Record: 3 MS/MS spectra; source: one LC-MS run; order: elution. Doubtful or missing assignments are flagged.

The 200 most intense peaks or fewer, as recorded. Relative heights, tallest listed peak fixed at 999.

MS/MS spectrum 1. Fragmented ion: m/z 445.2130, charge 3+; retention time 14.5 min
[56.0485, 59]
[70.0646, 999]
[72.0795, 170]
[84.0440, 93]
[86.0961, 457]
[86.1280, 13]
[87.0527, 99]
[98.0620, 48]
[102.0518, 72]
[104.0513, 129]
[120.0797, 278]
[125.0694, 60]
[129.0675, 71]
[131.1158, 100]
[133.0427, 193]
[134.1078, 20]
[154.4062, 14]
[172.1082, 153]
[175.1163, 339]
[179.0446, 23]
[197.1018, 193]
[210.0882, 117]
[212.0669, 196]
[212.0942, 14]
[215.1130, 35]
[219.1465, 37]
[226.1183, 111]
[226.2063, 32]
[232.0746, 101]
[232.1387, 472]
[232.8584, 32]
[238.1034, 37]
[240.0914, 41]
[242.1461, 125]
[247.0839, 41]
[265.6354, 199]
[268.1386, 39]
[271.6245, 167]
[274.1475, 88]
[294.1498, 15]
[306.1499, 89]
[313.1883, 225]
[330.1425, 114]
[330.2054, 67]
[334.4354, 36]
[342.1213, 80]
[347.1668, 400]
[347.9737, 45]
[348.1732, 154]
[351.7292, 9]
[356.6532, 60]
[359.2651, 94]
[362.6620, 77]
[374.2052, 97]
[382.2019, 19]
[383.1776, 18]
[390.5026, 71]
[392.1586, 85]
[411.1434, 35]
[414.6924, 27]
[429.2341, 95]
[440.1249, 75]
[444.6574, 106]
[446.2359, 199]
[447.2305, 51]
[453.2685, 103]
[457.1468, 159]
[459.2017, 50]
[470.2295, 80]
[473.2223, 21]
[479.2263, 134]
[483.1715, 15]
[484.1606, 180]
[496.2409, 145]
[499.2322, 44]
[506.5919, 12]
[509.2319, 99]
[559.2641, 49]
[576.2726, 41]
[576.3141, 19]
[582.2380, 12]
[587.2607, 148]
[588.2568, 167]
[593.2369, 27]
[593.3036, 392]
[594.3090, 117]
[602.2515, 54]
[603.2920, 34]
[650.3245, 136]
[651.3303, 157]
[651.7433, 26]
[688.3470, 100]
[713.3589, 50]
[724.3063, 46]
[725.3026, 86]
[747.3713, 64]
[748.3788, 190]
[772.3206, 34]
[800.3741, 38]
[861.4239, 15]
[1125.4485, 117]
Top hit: LQPC(cam)SPGFVDGR isolated at M+1
Est. probability: 90%
Lower-ranked matches: none
Calculated monoisotopic mass: 1331.6292 Da; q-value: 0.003; Order taken from the database: L1-Q2, P3-C4, F8-V9
Peak identities: 175.1163 y1, 232.1387 y2, 347.1668 y3, 593.3036 y5, 650.3245 y6, 747.3713 y7, 242.1461 b2, 499.2322 b4, 215.1130 y2-NH3, 330.1425 y3-NH3, 576.2726 y5-NH3, 70.0646 P immonium, 72.0795 V immonium, 84.0440 Q-NH3 immonium, 86.0961 L/I immonium, 120.0797 F immonium, 133.0427 C(cam) immonium, 348.1732 y3 13C, 594.3090 y5 13C, 651.3303 y6 13C, 748.3788 y7 13C

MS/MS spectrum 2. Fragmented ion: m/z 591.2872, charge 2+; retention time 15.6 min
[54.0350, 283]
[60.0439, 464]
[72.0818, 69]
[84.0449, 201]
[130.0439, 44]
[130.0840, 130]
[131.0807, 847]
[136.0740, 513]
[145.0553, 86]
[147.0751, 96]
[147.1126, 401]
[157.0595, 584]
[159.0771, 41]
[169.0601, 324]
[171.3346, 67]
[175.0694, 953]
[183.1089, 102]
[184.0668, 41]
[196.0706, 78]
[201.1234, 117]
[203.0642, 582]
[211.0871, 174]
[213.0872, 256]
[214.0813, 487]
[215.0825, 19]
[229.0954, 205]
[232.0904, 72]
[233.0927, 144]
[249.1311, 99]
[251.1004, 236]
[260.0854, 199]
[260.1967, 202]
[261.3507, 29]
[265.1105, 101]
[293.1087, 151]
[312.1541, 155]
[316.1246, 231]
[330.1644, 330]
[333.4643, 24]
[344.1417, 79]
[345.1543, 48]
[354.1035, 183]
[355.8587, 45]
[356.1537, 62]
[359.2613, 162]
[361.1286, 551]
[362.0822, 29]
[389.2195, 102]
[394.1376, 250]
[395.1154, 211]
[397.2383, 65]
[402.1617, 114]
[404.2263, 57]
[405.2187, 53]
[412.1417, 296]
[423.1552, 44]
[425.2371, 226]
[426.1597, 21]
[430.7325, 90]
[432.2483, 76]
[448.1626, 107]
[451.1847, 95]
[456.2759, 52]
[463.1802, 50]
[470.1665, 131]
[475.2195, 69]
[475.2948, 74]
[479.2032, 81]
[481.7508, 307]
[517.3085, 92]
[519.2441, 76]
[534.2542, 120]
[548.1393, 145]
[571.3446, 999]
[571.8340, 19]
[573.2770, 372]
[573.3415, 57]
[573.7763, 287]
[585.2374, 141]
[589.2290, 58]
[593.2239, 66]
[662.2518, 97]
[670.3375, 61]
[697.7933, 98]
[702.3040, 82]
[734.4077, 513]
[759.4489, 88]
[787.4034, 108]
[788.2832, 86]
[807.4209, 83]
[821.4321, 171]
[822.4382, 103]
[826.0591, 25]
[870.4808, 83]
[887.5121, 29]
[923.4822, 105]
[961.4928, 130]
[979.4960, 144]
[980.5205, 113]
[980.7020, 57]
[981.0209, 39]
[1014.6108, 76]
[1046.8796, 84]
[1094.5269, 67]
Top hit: SS(fo)GTSYPDVLK
Est. probability: 60%
Lower-ranked matches: SSGT(fo)SYPDVLK, 15%; (fo)-SSGTSYPDVLK, 10%; S(fo)SGTSYPDVLK, 10%
Positional isomers that this scan does not fully resolve.
Peak identities for the first candidate: 147.1126 y1, 260.1967 y2, 359.2613 y3, 571.3446 y5, 734.4077 y6, 821.4321 y7, 979.4960 y9, 1094.5269 y10, 203.0642 b2, 260.0854 b3, 361.1286 b4, 448.1626 b5, 130.0840 y1-NH3, 456.2759 y4-H2O, 961.4928 y9-H2O, 481.7508 y9-NH3++, 593.2239 b6-H2O, 60.0439 a1, 175.0694 a2, 232.0904 a3, 312.1541 PDV internal, 425.2371 PDVL internal, 463.1802 SYPD internal, 72.0818 V immonium, 136.0740 Y immonium, 822.4382 y7 13C

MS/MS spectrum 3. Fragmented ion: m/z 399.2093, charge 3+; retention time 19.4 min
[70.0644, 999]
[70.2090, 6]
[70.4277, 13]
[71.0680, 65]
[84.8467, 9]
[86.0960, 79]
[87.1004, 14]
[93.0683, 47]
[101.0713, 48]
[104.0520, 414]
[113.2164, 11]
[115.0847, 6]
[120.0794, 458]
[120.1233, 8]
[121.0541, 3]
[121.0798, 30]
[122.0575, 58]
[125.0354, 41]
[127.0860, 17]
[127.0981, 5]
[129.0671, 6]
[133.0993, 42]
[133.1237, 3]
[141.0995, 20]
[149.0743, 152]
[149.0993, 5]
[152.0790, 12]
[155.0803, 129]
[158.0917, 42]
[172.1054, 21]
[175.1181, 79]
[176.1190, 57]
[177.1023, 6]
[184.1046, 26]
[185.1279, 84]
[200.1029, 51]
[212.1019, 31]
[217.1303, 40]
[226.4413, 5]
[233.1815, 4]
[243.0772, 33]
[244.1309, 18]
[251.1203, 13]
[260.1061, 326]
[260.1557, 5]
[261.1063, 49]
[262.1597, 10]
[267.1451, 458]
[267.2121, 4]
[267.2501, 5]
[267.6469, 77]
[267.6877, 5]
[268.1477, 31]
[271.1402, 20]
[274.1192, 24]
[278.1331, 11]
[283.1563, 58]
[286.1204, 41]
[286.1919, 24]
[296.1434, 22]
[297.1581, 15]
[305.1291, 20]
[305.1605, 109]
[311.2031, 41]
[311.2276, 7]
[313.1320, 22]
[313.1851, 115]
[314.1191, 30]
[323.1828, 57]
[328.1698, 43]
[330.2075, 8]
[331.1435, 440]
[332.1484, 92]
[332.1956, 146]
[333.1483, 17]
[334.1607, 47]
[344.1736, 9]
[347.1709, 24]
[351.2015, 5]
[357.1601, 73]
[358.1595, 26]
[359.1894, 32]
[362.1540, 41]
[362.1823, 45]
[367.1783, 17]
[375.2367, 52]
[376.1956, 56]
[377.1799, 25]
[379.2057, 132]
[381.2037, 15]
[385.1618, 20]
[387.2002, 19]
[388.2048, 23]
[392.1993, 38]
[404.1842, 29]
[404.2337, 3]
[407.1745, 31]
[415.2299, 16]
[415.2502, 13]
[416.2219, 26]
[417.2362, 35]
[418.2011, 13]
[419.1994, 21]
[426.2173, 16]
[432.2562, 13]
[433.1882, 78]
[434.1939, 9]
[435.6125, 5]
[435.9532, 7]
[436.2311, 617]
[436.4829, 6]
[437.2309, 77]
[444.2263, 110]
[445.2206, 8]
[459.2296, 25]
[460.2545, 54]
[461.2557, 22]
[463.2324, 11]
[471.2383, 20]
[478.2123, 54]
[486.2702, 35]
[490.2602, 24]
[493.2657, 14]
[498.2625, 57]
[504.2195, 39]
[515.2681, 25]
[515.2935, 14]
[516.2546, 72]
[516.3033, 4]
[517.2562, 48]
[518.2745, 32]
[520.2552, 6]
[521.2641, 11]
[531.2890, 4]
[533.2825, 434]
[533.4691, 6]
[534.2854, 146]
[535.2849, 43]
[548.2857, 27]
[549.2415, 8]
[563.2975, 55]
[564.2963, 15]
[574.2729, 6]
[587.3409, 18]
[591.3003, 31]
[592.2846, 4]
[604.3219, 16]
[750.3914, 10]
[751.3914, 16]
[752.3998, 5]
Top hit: MQALFAPGGFR isolated at M+1
Est. probability: 99%
Lower-ranked matches: none
Calculated monoisotopic mass: 1193.6015 Da; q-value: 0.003; Order taken from the database: M1-Q2, G9-F10
Peak identities: 175.1181 y1, 379.2057 y3, 436.2311 y4, 533.2825 y5, 267.1451 y5++, 604.3219 y6, 751.3914 y7, 376.1956 y7++, 260.1061 b2, 331.1435 b3, 444.2263 b4, 591.3003 b5, 158.0917 y1-NH3, 305.1605 y2-NH3, 362.1823 y3-NH3, 419.1994 y4-NH3, 516.2546 y5-NH3, 243.0772 b2-NH3, 313.1320 b3-H2O, 314.1191 b3-NH3, 426.2173 b4-H2O, 574.2729 b5-NH3, 563.2975 a5, 127.0860 PG-CO internal, 155.0803 PG internal, 185.1279 AL internal, 200.1029 QA internal, 212.1019 PGG internal, 313.1851 QAL internal, 332.1956 ALF internal, 460.2545 QALF internal, 70.0644 P immonium, 86.0960 L/I immonium, 101.0713 Q immonium, 104.0520 M immonium, 120.0794 F immonium, 71.0680 P immonium 13C, 87.1004 L/I immonium 13C, 267.6469 y5++ 13C, 268.1477 y5++ 13C2, 332.1484 b3 13C, 333.1483 b3 13C2, 437.2309 y4 13C, 461.2557 QALF internal 13C, 517.2562 y5-NH3 13C, 534.2854 y5 13C, 535.2849 y5 13C2, 564.2963 a5 13C, 752.3998 y7 13C

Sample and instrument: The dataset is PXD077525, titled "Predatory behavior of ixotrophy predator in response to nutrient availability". Source species: Saprospira sp. CCB-QB6. The study examines how the marine filamentous predatory bacterium Saprospira sp. CCB-QB6, which preys on Vibrio parahaemolyticus, adapts its secreted proteins to nutrient availability. Secretomes from axenic cultures grown under low-nutrient conditions (where predation occurs) and high-nutrient conditions (where it does not) were compared by shotgun proteomics, with three replicates each. Protein cleavage by trypsin. For these measurements the instrument was 6550 iFunnel Q-TOF LC/MS and fragmentation was done by CID.